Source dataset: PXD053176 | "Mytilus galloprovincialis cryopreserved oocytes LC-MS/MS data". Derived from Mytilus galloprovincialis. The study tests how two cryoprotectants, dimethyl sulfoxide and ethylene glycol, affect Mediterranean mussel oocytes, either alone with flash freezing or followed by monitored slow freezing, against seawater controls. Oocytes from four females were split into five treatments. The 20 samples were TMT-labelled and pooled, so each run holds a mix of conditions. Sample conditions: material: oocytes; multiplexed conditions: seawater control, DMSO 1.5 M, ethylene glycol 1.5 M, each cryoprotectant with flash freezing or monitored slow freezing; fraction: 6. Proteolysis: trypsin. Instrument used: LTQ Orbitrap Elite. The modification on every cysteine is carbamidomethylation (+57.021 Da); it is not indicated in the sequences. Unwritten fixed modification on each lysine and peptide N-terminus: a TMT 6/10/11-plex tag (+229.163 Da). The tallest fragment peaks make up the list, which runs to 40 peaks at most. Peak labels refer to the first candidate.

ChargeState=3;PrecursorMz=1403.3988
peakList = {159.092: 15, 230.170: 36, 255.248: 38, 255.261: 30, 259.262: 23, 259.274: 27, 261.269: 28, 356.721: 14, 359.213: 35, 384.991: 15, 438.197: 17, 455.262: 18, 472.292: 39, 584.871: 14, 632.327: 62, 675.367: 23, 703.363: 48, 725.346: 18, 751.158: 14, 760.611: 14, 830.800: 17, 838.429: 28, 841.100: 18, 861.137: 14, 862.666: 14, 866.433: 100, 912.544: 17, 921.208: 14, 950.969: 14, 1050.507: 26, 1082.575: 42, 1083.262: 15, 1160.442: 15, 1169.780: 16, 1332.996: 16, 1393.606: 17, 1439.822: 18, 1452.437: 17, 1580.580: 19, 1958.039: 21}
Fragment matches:
1082.58	y10
1439.82	y11 +K
359.21	b1 +E
472.29	b2 +I
632.33	b3 +C
703.36	b4 +A
866.43	b5 +Y
1050.51	b7 +PS
455.26	y4-NH3
675.37	a4
838.43	a5
159.09	immonium W
230.17	whole tag
Assignment: EICAYPSPSELNYWQAAEGIFIKPTESPVPTVR (very likely)
Modified residues: only the fixed ones; Molecular formula: C187[13C]8H297N43[15N]2O56S; Error: +1.0 ppm; Share of listed intensity explained: 50%; Backbone bonds with an ion: 8 of 32; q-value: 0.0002; Source protein: MIR domain-containing protein (MGAL_10B055906, A0A8B6BQR5); Taxon: Mytilus galloprovincialis; Residues whose order the peaks leave open: P6-S7, P8-I22, P24-R33